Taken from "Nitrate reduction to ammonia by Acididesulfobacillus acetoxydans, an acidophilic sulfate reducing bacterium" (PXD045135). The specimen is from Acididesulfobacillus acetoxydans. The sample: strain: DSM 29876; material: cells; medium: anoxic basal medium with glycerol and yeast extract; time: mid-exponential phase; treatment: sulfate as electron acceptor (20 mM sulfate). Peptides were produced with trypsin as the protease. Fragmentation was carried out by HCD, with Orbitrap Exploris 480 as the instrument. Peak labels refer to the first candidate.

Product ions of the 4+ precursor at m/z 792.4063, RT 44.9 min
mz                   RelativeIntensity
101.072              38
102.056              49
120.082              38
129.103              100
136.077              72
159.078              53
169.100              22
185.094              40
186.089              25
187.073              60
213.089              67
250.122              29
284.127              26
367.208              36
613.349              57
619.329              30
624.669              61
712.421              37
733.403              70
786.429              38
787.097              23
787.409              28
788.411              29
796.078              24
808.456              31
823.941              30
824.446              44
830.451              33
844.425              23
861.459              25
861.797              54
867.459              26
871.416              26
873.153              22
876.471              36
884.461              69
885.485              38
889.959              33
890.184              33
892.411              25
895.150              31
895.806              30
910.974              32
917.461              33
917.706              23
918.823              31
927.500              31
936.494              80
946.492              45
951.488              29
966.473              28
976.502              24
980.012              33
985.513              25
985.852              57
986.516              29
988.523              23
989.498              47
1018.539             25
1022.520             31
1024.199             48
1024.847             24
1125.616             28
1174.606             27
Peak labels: {"y(14)++": 823.94, "y(16)++": 936.49, "y(16)+++": 624.67, "y(17)++": 980.01, "y(20)++": 1174.61, "b(2)": 187.07, "b(8)": 966.47, "y(1)-H2O": 129.10, "y(8)-NH3": 985.51, "y(13)-H2O++": 786.43, "y(16)-H2O++": 927.50, "a(2)": 159.08, "Imm-Q": 101.07, "Imm-E": 102.06, "Imm-F": 120.08, "Imm-Y": 136.08, "y(14)++ isotope": 824.45, "y(8)-NH3 isotope": 986.52}
ID: DAEDFLKFLESPQGQQIFAKYGFKTMK
Confidence: 0.60
Next best: nothing close
Precursor neutral mass: 3165.596 Da